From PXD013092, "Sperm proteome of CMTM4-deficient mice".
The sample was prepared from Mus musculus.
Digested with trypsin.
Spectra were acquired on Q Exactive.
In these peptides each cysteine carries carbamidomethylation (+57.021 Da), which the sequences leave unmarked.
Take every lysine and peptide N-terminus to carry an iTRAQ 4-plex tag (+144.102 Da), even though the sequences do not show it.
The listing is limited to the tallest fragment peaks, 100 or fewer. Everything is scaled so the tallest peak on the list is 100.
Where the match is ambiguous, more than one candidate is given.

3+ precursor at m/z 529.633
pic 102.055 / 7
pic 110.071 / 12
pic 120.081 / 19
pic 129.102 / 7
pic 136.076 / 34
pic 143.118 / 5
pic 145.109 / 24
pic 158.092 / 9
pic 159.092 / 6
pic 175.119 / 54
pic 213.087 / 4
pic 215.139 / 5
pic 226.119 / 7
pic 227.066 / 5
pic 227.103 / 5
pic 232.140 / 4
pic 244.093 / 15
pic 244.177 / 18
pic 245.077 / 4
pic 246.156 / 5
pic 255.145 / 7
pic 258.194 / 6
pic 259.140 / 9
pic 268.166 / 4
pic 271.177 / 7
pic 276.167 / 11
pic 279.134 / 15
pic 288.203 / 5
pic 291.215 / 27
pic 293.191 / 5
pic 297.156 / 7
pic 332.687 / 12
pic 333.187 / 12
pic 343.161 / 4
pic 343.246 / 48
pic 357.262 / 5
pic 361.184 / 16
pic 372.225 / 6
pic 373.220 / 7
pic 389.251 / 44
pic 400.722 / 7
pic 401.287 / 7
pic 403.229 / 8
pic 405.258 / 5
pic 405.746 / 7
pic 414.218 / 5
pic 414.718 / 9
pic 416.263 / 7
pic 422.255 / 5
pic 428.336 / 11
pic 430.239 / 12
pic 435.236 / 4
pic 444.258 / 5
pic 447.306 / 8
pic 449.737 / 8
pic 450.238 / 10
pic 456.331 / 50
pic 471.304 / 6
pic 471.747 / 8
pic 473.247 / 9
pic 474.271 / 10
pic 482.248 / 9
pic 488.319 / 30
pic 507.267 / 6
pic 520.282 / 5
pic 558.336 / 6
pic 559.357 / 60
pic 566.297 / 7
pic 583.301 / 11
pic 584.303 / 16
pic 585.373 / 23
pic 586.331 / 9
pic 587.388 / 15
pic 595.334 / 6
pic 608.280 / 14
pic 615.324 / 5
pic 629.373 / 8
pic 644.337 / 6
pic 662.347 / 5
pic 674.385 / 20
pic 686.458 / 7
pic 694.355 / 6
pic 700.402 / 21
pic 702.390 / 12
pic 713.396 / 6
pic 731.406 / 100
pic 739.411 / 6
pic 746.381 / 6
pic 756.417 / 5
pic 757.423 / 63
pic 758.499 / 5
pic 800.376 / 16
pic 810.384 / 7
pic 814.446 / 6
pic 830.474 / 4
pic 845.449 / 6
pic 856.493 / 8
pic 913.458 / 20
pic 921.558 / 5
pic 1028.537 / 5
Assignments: 175.12 is y1 +R, 276.17 is y2 +T, 389.25 is y3 +L, 488.32 is y4 +V, 559.36 is y5 +A, 674.39 is y6 +D, 731.41 is y7 +G, 830.47 is y8 +V, 244.18 is b1 +V, 343.25 is b2 +V, 456.33 is b3 +I, 585.37 is b4 +E, 700.40 is b5 +D, 757.42 is b6 +G, 856.49 is b7 +V, 1028.54 is b9 +GD, 158.09 is y1-NH3, 259.14 is y2-NH3, 372.23 is y3-NH3, 271.18 is y5-H2O 2+, 713.40 is y7-H2O, 739.41 is b6-H2O, 428.34 is a3, 215.14 is internal-LT, 227.07 is internal-ED-H2O, 244.09 is internal-GDA, 245.08 is internal-ED, 343.16 is internal-VGDA, 102.06 is Imm-E, 145.11 is intact tag
Sequence: VVIEDGVGDAVLTR 99%
Elemental formula: C66[13C]3H119N18[15N]O23; Intensity explained: 53%; Backbone bonds with an ion: 13 of 13; From protein: Complement C3 (C3, P01027); Location: 292-305; Protein's organism: Mus musculus; Order not shown by the fragments: none